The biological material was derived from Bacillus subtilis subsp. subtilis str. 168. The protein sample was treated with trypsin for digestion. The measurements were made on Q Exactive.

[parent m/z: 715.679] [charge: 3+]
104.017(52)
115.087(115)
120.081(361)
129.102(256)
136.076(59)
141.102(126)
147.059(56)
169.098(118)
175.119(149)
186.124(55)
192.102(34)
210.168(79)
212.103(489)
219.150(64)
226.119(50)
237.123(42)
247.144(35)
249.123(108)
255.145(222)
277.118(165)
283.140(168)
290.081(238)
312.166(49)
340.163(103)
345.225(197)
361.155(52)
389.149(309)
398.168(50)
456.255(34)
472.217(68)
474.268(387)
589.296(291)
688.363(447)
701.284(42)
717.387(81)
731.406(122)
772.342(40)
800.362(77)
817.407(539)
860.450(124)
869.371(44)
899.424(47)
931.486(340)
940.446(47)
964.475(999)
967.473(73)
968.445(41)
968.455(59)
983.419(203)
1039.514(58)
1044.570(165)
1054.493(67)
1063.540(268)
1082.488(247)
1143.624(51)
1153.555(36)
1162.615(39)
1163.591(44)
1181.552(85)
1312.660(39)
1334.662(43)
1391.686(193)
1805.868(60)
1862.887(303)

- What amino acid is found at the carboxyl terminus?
  Arginine, written R.

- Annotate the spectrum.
  120.081 → imm. F
141.102 → int PA-CO
169.098 → int PA
175.119 → y(1)
186.124 → int GK
212.103 → b(3)
219.150 → int VF-CO
226.119 → int GPA
247.144 → int VF
249.123 → int FE-CO
255.145 → a(4)
277.118 → int FE
283.140 → b(4)
312.166 → a(5)
340.163 → b(5)
345.225 → y(3)
398.168 → int PAGGD
456.255 → y(4)-H2O
474.268 → y(4)
589.296 → y(5)
688.363 → y(6)
817.407 → y(7)
964.475 → y(8)
967.473 → y(20)^2
983.419 → b(13)
1054.493 → a(14)
1063.540 → y(9)
1082.488 → b(14)
1153.555 → a(15)
1162.615 → y(10)
1181.552 → b(15)
1334.662 → y(12)
1391.686 → y(13)
1805.868 → y(18)
1862.887 → y(19)

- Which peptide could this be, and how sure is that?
  GGPAGGDGGKGGDVVFEVDEGLR [99%]

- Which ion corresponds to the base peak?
  Peak at m/z 964.475, assigned y(8): the last 8 residues (FEVDEGLR), charge 1+.